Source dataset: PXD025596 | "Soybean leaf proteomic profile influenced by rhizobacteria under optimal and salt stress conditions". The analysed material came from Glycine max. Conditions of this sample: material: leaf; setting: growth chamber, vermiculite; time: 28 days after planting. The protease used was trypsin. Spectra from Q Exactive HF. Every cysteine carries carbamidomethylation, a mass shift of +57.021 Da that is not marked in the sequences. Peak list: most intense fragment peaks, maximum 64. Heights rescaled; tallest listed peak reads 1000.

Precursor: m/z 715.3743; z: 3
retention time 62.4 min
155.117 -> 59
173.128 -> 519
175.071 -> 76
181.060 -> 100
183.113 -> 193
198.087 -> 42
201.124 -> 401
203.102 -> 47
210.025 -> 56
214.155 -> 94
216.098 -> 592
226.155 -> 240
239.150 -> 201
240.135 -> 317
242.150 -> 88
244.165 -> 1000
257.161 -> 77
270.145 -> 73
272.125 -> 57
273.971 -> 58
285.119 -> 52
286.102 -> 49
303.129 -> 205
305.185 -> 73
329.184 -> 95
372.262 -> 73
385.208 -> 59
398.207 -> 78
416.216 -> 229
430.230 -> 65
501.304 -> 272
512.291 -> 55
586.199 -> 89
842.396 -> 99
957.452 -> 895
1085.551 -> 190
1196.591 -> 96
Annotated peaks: y2 at 244.165, y3 at 372.262, y4 at 501.304, y8 at 957.452, y9 at 1085.551, b2 at 201.124, b4 at 416.216, y2-H2O at 226.155, y4-H2O++ at 242.150, y7-H2O at 842.396, y10-NH3 at 1196.591, b2-H2O at 183.113, b3-H2O at 270.145, b4-H2O at 398.207, a2 at 173.128, int. SS at 175.071, int. SQ-H2O at 198.087, int. TT at 203.102, int. SQ at 216.098, int. QK at 257.161, int. SSQ-H2O at 285.119, int. SSQ at 303.129, int. SQI at 329.184, int. SQIT at 430.230, int. PDEDE at 586.199
Sequence: LSSQITTSIQKPDEDEKPK 90%
Modifications: none
Formula: C91H154N24O35
Calculated monoisotopic mass: 2143.1008 Da
Matched intensity: 83%
Backbone bonds with an ion: 7 of 18
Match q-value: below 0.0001
Neutral mass: 2143.101 Da